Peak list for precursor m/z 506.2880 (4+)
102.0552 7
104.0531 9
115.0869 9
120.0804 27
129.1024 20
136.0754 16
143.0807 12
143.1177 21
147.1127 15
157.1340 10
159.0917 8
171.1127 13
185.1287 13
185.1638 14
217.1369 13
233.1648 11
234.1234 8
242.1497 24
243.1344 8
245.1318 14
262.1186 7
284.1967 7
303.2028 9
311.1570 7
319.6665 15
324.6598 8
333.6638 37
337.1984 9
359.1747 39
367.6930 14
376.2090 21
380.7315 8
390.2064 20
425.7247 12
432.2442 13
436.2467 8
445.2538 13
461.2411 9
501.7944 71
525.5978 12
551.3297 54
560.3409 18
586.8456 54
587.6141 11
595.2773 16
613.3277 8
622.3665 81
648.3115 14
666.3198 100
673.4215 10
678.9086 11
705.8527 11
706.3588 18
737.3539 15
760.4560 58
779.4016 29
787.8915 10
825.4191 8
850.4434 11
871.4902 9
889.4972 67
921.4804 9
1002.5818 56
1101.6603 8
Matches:
1. KHAEEALAAVLESIKEGVK: 99%
Modified residues: none
Molecular formula: C89H152N24O29
Precursor mass error: +3.5 ppm
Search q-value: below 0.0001
From protein: Histone family protein DNA-binding protein (Amuc_1896, B2UNJ4)
Residues: 21-39
Organism: Akkermansia muciniphila
Marked peaks:
102.0552 7 imm. E
104.0531 9 ?
115.0869 9 int. AA-CO
120.0804 27 ?
129.1024 20 y1-H2O
136.0754 16 ?
143.0807 12 int. AA
143.1177 21 int. AV-CO
147.1127 15 y1
157.1340 10 int. AL-CO
159.0917 8 ?
171.1127 13 int. AV
185.1287 13 int. AL
185.1638 14 ?
217.1369 13 ?
233.1648 11 ?
234.1234 8 ?
242.1497 24 int. AAV
243.1344 8 int. LE
245.1318 14 ?
262.1186 7 ?
284.1967 7 int. AVL
303.2028 9 y3
311.1570 7 ?
319.6665 15 ?
324.6598 8 b6-H2O^2+
333.6638 37 b6^2+
337.1984 9 b3
359.1747 39 ?
367.6930 14 ?
376.2090 21 ?
380.7315 8 y7^2+
390.2064 20 b7^2+
425.7247 12 b8^2+
432.2442 13 y4
436.2467 8 y8-H2O^2+
445.2538 13 y8^2+
461.2411 9 b9^2+
501.7944 71 y9^2+
525.5978 12 ?
551.3297 54 y10^2+
560.3409 18 y5
586.8456 54 y11^2+
587.6141 11 ?
595.2773 16 b5
613.3277 8 ?
622.3665 81 y12^2+
648.3115 14 b6-H2O
666.3198 100 b6
673.4215 10 y6
678.9086 11 y13^2+
705.8527 11 ?
706.3588 18 ?
737.3539 15 ?
760.4560 58 y7
779.4016 29 b7
787.8915 10 ?
825.4191 8 ?
850.4434 11 b8
871.4902 9 y8-H2O
889.4972 67 y8
921.4804 9 b9
1002.5818 56 y9
1101.6603 8 y10

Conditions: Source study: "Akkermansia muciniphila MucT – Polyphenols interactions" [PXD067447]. The sample was sourced from Akkermansia muciniphila ATCC BAA-835. The sample: strain: MucT (ATCC BAA-835); material: cells; medium: basal medium; treatment: vehicle control; time: 21 h. Enzymatic digestion was performed using trypsin. The mass spectrometer used was Orbitrap Exploris 480, with HCD as the fragmentation method.